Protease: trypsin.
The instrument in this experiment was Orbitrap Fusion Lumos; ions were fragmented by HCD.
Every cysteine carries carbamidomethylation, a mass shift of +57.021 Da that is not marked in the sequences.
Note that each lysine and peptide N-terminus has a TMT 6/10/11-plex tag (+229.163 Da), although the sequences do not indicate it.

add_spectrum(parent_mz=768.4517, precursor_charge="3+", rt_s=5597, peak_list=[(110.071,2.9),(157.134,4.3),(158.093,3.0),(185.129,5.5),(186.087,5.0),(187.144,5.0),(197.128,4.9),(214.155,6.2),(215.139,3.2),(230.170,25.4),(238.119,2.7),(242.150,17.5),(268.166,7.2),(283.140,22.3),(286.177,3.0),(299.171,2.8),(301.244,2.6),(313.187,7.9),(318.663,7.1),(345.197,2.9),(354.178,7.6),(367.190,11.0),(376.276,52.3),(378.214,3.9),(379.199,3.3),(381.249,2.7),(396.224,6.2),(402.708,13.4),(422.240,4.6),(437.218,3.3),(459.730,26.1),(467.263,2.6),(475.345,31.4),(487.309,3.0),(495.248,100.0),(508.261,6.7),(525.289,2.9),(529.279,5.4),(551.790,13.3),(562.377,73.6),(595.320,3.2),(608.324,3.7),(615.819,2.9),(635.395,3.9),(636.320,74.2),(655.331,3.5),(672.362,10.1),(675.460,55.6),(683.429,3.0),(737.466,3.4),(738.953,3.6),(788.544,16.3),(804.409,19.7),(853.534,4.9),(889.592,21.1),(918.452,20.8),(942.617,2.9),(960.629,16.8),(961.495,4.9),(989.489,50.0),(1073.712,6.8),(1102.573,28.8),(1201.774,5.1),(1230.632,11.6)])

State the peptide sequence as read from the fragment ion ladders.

The precursor has m/z 768.4517 and charge 3+, which gives a neutral mass of 2302.333 Da.

y-ion series, C-terminus onward, starting at 19.018 (water plus a proton):
y1 376.276: +357.258 = K(+229.16)
y2 475.345: +99.069 = V
y3 562.377: +87.032 = S
y4 675.460: +113.083 = L/I
y5 788.544: +113.084 = L/I
y6 889.592: +101.048 = T
y7 960.629: +71.037 = A
y8 1073.712: +113.083 = L/I
y9 1201.774: +128.062 = Q
Difference between MH+ and the last y ion: 1101.57 = a stretch that the mass alone does not identify

The b ladder begins at 1.007 (a proton) and is read from the N-terminus:
b1 345.197: +344.190 = D with the terminal +229.16
b2 508.261: +163.064 = Y
b3 636.320: +128.059 = Q
b5 804.409: +168.089 = a gap that may be A + P (this step gives no order)
b6 918.452: +114.043 = N
b7 989.489: +71.037 = A
b8 1102.573: +113.084 = L/I
b9 1230.632: +128.059 = Q

The steps fix DYQ[168.089]NALQLATLLSVK, where a mass stands for residues that they leave open. Read L as L or I.

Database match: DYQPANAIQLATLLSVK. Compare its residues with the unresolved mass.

The gap of 168.089 is PA, calculated 168.090.
The peptide's calculated mass is 2302.330 Da.

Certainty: very strong
Ions assigned: y1 = 376.276; y2 = 475.345; y3 = 562.377; y4 = 675.460; y5 = 788.544; y6 = 889.592; y7 = 960.629; y8 = 1073.712; y9 = 1201.774; b1 = 345.197; b2 = 508.261; b3 = 636.320; b5 = 804.409; b6 = 918.452; b7 = 989.489; b8 = 1102.573; b9 = 1230.632; y7-H2O = 942.617; a3 = 608.324; a7 = 961.495; internal-AI-CO = 157.134; internal-AN-CO = 158.093; internal-AI = 185.129; internal-AN = 186.087; internal-TL-CO = 187.144; internal-TL-H2O = 197.128; internal-IQ-CO = 214.155; internal-TL = 215.139; internal-IQ = 242.150; internal-LAT-H2O = 268.166; internal-PAN = 283.140; internal-LAT = 286.177; internal-NAI = 299.171; internal-AIQ = 313.187; internal-PANA = 354.178; internal-PANAI = 467.263; internal-PANAIQ = 595.320; intact tag = 230.170